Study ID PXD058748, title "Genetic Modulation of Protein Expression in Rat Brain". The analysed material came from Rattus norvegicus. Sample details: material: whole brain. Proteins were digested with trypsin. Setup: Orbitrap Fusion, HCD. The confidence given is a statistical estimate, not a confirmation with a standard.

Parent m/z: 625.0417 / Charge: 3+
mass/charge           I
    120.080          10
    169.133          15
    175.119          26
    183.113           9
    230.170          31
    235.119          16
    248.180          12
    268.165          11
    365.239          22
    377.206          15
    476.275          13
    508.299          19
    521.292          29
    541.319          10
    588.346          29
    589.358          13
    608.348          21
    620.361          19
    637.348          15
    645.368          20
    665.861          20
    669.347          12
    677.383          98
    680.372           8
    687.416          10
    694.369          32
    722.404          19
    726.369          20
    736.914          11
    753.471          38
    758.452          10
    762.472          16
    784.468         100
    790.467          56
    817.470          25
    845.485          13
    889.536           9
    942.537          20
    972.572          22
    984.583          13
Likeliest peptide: [+229.1629]-AGYVGLVTVPVATLAGR, probability 99%
Calculated monoisotopic mass: 1872.1036 Da | Backbone bonds with an ion: 10 of 16 | Measured neutral mass: 1872.103 Da | Residues whose order the peaks leave open: A1-G2, T8-V9, A12-G16
Matched peaks:
175.119	y1
588.346	y6
687.416	y7
784.468	y8
984.583	y10
758.452	y15++
521.292	b3
620.361	b4
677.383	b5
790.467	b6
889.536	b7
972.572	b8-H2O
762.472	a6
268.165	internal-PVA
230.170	intact tag